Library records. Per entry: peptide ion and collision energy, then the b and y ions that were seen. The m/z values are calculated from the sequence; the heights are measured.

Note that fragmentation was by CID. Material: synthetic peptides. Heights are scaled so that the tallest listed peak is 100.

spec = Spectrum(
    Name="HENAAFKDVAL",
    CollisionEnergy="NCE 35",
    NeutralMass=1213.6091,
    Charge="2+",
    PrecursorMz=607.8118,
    mz_values=[203.139,262.117,267.109,273.168,302.207,335.651,381.152,382.221,399.698,417.234,417.740,452.189,457.212,506.746,523.226,539.282,542.265,545.329,670.294,692.398,763.435,798.389,834.472,913.416,948.515,1012.485,1077.557,1083.522],
    intensity_values=[5,1,31,1,2,1,7,1,3,2,2,17,71,100,43,1,60,14,92,14,13,20,11,11,40,12,14,2],
    label=["y2","b5²⁺","b2","y5²⁺","y3","b6²⁺","b3","y7²⁺","b7²⁺","y4","y8²⁺","b4","b8²⁺","b9²⁺","b5","y10²⁺","b10²⁺","y5","b6","y6","y7","b7","y8","b8","y9","b9","y10","b10"]
)

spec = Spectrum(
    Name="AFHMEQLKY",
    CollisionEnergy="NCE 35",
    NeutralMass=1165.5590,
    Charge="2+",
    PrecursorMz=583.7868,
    mz_values=[182.081,219.113,244.110,276.163,308.631,310.176,356.172,423.260,429.202,474.734,487.212,493.250,548.268,551.319,616.255,680.361,744.313,811.402,857.397,948.461,985.492,1095.529],
    intensity_values=[3,1,1,1,1,12,16,4,1,100,6,23,5,4,7,10,16,22,86,8,5,1],
    label=["y1","b2","b4²⁺","y4²⁺","b5²⁺","y2","b3","y3","b7²⁺","y7²⁺","b4","b8²⁺","y8²⁺","y4","b5","y5","b6","y6","b7","y7","b8","y8"]
)

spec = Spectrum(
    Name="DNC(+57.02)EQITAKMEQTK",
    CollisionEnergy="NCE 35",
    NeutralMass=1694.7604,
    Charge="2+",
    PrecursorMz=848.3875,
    mz_values=[248.160,376.219,390.108,418.221,468.745,505.262,519.150,525.287,589.316,596.260,636.302,647.209,653.837,660.782,733.853,760.293,764.397,775.335,790.874,835.434,861.341,932.378,936.482,1049.566,1060.473,1177.625,1191.513,1306.667,1320.556,1448.615,1466.698,1549.662],
    intensity_values=[2,4,7,7,1,9,5,1,4,1,28,10,2,1,25,10,25,4,100,24,3,7,69,34,1,20,9,9,13,6,1,3],
    label=["y2","y3","b3","y7²⁺","y8²⁺","y4","b4","y9²⁺","y10²⁺","b10²⁺","y5","b5","y11²⁺","b11²⁺","y12²⁺","b6","y6","b13²⁺","y13²⁺","y7","b7","b8","y8","y9","b9","y10","b10","y11","b11","b12","y12","b13"]
)

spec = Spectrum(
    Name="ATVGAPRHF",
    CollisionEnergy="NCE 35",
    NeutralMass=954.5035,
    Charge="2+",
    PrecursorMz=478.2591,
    mz_values=[166.086,173.092,272.160,278.653,303.145,314.172,327.190,329.182,342.682,392.217,395.720,400.219,442.741,459.246,497.272,556.299,627.336,653.373,684.358,783.426,790.432,884.474],
    intensity_values=[3,6,1,2,3,2,1,5,12,100,17,10,16,2,1,86,13,3,68,19,7,1],
    label=["y1","b2","b3","y4²⁺","y2","y5²⁺","b7²⁺","b4","y6²⁺","y7²⁺","b8²⁺","b5","y8²⁺","y3","b6","y4","y5","b7","y6","y7","b8","y8"]
)

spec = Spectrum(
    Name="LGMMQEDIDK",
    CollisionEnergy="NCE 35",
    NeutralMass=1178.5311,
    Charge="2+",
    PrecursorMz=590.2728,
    mz_values=[171.113,262.140,302.153,310.150,374.180,375.224,433.194,439.700,490.251,505.220,533.731,561.252,619.293,690.295,747.352,805.322,878.392,918.406,1009.433,1033.433,1066.454],
    intensity_values=[2,18,27,1,2,18,10,8,26,74,14,29,47,9,93,18,100,17,30,21,41],
    label=["b2","y2","b3","y5²⁺","y6²⁺","y3","b4","y7²⁺","y4","y8²⁺","y9²⁺","b5","y5","b6","y6","b7","y7","b8","y8","b9","y9"]
)

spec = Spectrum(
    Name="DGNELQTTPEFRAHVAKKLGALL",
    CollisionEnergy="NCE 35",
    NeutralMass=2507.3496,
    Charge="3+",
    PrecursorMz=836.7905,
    mz_values=[245.186,287.099,316.223,373.245,407.281,416.141,486.329,525.345,529.225,614.424,638.914,657.284,694.826,712.448,730.344,742.519,758.332,776.970,798.874,813.556,825.496,848.408,859.379,876.020,883.926,912.624,926.544,947.974,956.432,990.573,1012.021,1047.115,1049.683,1068.563,1085.475,1097.074,1111.636,1120.720,1132.593,1168.658,1197.169,1232.543,1276.821,1388.644,1423.890,1459.681,1552.932,1596.740,1649.985,1766.846,1894.941],
    intensity_values=[1,3,1,1,1,9,1,3,6,6,8,5,1,21,4,12,4,3,45,14,75,3,4,49,2,8,100,1,1,83,3,57,3,2,2,2,10,2,5,1,1,1,1,1,1,1,1,1,1,1,1],
    label=["y2","b3","y3","y4","y8²⁺","b4","y5","y10²⁺","b5","y6","y12²⁺","b6","b12²⁺","y13²⁺","b13²⁺","y7","b7","y14²⁺","b14²⁺","y8","y15²⁺","b15²⁺","b8","y16²⁺","b16²⁺","y9","y17²⁺","b17²⁺","b9","y18²⁺","b18²⁺","y19²⁺","y10","b19²⁺","b10","b20²⁺","y20²⁺","y11","b21²⁺","y21²⁺","y22²⁺","b11","y12","b12","y13","b13","y14","b14","y15","b16","b17"]
)

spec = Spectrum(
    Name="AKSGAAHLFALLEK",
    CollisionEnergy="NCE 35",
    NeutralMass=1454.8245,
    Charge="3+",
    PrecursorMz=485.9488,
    mz_values=[147.113,172.600,195.123,200.139,208.119,276.155,287.171,287.184,312.167,344.193,360.718,368.709,389.239,415.230,417.260,442.243,477.761,486.267,502.324,521.308,534.303,556.827,573.361,585.338,590.846,623.326,655.367,692.901,720.429,736.410,833.513,883.478,954.516,970.572,1041.609,1067.600,1112.646,1169.668,1180.684,1256.700],
    intensity_values=[4,1,1,47,1,8,8,8,36,1,3,36,10,2,22,9,7,1,11,9,9,6,41,41,20,34,26,8,100,2,47,1,1,7,1,1,1,1,1,1],
    label=["y1","b4²⁺","y3²⁺","b2","b5²⁺","y2","b3","y5²⁺","b7²⁺","b4","y6²⁺","b8²⁺","y3","b5","y7²⁺","b9²⁺","b10²⁺","b6","y4","y9²⁺","b11²⁺","y10²⁺","y5","y11²⁺","b12²⁺","b7","b13²⁺","y13²⁺","y6","b8","y7","b9","b10","y8","y9","b11","y10","y11","b12","y12"]
)